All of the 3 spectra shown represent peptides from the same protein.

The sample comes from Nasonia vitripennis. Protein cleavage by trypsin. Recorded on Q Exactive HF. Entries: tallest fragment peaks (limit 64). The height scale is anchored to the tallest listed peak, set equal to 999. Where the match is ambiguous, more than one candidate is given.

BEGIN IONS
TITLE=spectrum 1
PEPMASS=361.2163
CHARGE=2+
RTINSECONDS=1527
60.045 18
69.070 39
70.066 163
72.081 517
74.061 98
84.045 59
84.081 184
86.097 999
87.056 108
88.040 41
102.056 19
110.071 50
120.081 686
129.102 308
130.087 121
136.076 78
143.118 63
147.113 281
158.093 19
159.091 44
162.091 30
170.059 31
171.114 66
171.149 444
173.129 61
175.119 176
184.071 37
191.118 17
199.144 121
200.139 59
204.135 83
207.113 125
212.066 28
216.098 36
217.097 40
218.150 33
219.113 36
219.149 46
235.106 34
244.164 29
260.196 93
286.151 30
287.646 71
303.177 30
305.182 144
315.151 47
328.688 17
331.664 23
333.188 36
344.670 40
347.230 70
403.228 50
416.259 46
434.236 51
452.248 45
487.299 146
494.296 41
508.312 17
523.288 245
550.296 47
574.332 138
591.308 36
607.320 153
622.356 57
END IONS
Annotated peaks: y1 = 147.113; y2 = 204.135; y3 = 305.182; y4 = 452.248; y5 = 523.288; y6 = 622.356; b2 = 199.144; y1-H2O = 129.102; y1-NH3 = 130.087; y4-H2O = 434.236; a2 = 171.149; immonium V = 72.081; immonium T = 74.061; immonium K-NH3 = 84.081; immonium F = 120.081
Top candidate: VVAFTGK (prob. 99%)

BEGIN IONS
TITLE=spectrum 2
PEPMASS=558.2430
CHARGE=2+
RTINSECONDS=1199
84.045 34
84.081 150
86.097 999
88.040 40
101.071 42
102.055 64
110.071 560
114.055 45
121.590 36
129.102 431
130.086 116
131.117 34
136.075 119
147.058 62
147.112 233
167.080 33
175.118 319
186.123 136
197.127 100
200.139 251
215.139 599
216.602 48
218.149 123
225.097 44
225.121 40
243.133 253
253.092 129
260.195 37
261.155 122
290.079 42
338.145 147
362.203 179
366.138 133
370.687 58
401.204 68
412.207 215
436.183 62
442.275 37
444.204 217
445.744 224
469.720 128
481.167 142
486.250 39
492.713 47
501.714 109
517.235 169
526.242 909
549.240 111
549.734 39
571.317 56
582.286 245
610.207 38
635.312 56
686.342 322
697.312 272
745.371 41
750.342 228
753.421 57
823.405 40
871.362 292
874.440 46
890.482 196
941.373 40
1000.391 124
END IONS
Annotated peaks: y1 = 175.118; y5 = 635.312; y6 = 750.342; y7 2+ = 444.204; y8 2+ = 501.714; b1 = 114.055; b3 = 366.138; b4 = 481.167; b5 = 610.207; b8 = 941.373; y4-CH4SO = 442.275; y5-CH4SO = 571.317; y6-CH4SO = 686.342; y7-CH4SO = 823.405; y7-CH4SO 2+ = 412.207; y8-CH4SO 2+ = 469.720; y8-H2O 2+ = 492.713; a3 = 338.145; p-CH4SO 2+ = 526.242; p-H2O 2+ = 549.240; p-NH3 2+ = 549.734; immonium E-H2O = 84.045; immonium L/I = 86.097; immonium D = 88.040; immonium E = 102.055; immonium H = 110.071
Top candidate: (ac)-ADHDEM(ox)IAR (prob. 99%)

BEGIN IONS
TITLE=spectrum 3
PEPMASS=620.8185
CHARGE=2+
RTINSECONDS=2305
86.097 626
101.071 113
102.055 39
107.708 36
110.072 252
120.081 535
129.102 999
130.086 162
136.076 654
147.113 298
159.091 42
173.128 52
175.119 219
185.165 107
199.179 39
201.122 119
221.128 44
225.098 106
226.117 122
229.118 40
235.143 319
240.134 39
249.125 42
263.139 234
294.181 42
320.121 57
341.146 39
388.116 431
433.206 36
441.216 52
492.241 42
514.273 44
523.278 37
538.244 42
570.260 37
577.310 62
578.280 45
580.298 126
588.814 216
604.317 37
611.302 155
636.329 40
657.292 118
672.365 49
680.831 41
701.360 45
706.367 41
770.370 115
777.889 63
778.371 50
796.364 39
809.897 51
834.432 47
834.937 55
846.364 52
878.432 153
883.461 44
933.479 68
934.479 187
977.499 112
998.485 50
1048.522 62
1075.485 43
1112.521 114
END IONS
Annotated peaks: y1 = 147.113; y2 = 294.181; y3 = 441.216; y5 = 657.292; y6 = 770.370; y7 = 883.461; y8 = 998.485; y9 = 1112.521; y1-H2O = 129.102; y1-NH3 = 130.086; b2-NH3 = 226.117; b3-NH3 = 341.146; p-CH4SO 2+ = 588.814; immonium L/I = 86.097; immonium F = 120.081
Top candidate: KNDIITDM(ox)FK (prob. 99%)

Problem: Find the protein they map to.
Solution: NSFL1 cofactor p47 (100116785, A0A7M7G2F7).

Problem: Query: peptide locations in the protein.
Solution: ADHDEMIAR (2-10), KNDIITDMFK (134-143), VVAFTGK (264-270).

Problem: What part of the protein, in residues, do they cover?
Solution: 7% of the protein: 26 of 387 residues.